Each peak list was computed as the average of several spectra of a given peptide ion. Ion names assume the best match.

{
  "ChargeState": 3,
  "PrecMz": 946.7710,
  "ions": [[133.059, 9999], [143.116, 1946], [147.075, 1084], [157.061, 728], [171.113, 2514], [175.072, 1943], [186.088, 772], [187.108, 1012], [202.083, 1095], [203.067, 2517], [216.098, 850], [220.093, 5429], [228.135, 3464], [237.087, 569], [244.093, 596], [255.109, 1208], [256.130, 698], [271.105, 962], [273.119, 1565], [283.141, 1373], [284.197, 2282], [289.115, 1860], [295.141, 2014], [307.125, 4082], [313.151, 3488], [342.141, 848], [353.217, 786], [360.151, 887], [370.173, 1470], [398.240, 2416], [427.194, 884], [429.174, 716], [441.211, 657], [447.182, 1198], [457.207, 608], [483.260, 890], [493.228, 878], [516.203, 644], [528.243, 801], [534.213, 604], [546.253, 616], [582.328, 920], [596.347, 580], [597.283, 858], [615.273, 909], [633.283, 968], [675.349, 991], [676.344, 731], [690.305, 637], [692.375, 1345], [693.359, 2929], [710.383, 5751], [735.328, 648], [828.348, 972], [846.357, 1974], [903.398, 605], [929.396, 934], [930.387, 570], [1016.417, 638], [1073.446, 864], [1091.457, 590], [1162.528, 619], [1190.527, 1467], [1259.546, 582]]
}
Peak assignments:
m/z 133.059: y1
m/z 220.093: y2
m/z 307.125: y3
m/z 493.228: y5
m/z 171.113: b2
m/z 284.197: b3
m/z 398.240: b4
m/z 582.328: b6
m/z 710.383: b7
m/z 202.083: y2-H2O
m/z 203.067: y2-NH3
m/z 289.115: y3-H2O
m/z 692.375: b7-H2O
m/z 693.359: b7-NH3
m/z 143.116: a2
m/z 147.075: internal SS-CO
m/z 157.061: internal SS-H2O
m/z 175.072: internal SS
m/z 186.088: internal GQ
m/z 187.108: internal VS
m/z 216.098: internal SQ
m/z 228.135: internal LN
m/z 255.109: internal GQS-H2O
m/z 273.119: internal GQS
m/z 283.141: internal QPG
m/z 295.141: internal PSQ-H2O
m/z 313.151: internal PSQ
m/z 360.151: internal GQSS
m/z 370.173: internal SQPG
m/z 427.194: internal NPSQ
m/z 457.207: internal PGQSS
Shortlist:
  GILNPSQPGQSSSSSQTSGVSSSGQSVSSN [fairly high]
Mods: none | Molecular formula: C111H184N36O51

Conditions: In terms of species, the sample is from Homo sapiens. The fragmentation method was HCD.